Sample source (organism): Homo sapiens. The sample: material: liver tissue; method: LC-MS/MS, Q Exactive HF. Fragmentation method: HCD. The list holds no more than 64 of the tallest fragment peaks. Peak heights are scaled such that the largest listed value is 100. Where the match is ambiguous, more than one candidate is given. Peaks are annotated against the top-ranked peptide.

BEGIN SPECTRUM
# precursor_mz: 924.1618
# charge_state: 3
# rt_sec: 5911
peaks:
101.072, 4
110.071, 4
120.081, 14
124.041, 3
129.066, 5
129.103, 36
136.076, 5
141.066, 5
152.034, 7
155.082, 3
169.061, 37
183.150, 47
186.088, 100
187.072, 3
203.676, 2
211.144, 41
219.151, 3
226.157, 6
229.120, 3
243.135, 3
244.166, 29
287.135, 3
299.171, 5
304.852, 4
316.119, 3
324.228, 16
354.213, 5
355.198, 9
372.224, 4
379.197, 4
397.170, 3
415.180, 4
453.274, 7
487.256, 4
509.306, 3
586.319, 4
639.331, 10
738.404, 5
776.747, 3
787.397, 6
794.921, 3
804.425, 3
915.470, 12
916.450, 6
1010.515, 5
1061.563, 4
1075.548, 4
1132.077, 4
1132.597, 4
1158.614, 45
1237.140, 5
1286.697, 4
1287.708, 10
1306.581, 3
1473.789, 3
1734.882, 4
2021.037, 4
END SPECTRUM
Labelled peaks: 186.088 (b2), 183.150 (int(LP-CO)), 1158.614 (y11), 211.144 (int(LP)), 169.061 (b2-NH3), 129.103 (y1-H2O), 244.166 (y2), 324.228 (int(LPI)), 120.081 (Imm-F), 639.331 (int(PILEGE)), 355.198 (y3-NH3), 453.274 (int(PILE)), 787.397 (y7-NH3), 226.157 (y2-H2O), 1010.515 (y19^2), 299.171 (b3), 354.213 (y3-H2O), 379.197 (b4-NH3), 1061.563 (y10), 415.180 (int(EGEV)), 586.319 (y5), 101.072 (Imm-Q), 372.224 (y3), 487.256 (y4), 804.425 (y7), 229.120 (int(EV)), 155.082 (int(PG)), 509.306 (b5), 187.072 (int(EG)), 243.135 (int(LE))
Top hit: GQLPILEGEVFDSVKPGLSAFVDQPK
Confidence: 0.99
PTMs: none
Theoretical neutral mass: 2769.4589 Da
Backbone bonds with an ion: 11 of 25
Source protein: Nucleoside diphosphate phosphatase ENTPD5 (ENTPD5, O75356)
Residues: 73-98
Taxon: Homo sapiens
Order not fixed by the main ion series: G1-Q2, P4-I5, L6-E7, G8-K15, G17-S19, A20-F21, P25-K26